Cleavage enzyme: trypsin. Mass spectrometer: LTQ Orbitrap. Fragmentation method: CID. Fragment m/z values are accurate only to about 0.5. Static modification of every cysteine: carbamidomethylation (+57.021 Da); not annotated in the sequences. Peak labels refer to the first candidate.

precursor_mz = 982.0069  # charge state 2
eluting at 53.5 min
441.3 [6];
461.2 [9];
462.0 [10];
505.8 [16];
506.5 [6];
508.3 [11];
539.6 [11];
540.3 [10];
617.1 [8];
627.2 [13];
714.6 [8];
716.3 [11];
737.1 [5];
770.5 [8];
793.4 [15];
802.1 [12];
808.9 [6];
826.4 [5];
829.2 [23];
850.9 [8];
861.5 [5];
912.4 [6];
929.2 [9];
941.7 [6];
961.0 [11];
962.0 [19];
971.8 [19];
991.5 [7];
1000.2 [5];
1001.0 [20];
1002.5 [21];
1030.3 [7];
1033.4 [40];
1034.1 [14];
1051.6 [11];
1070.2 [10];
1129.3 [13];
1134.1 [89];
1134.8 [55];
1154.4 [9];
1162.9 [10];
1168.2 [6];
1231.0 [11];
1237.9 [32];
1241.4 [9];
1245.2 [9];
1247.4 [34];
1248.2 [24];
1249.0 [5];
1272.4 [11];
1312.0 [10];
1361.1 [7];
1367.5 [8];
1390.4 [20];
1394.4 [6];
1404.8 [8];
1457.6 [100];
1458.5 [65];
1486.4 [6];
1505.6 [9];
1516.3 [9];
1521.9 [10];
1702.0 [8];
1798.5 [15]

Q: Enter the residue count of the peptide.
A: It contains 18 residues.

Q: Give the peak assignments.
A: y4 = 540.3, y5 = 627.2, y8 = 962.0, y9 = 1033.4, y10 = 1134.1, y11 = 1247.4, y13 = 1457.6, y15 2+ = 793.4, y16 2+ = 850.9, b5 = 505.8, b7 = 716.3, b8 = 829.2, b9-H2O = 912.4, b17-H2O = 1798.5, y11 M+1 = 1248.2, y13 M+1 = 1458.5

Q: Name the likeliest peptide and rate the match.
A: YVDGAPLITATFSSVFM[Oxidation]K
Confidence in the match: confident, 99%

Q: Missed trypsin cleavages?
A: Zero.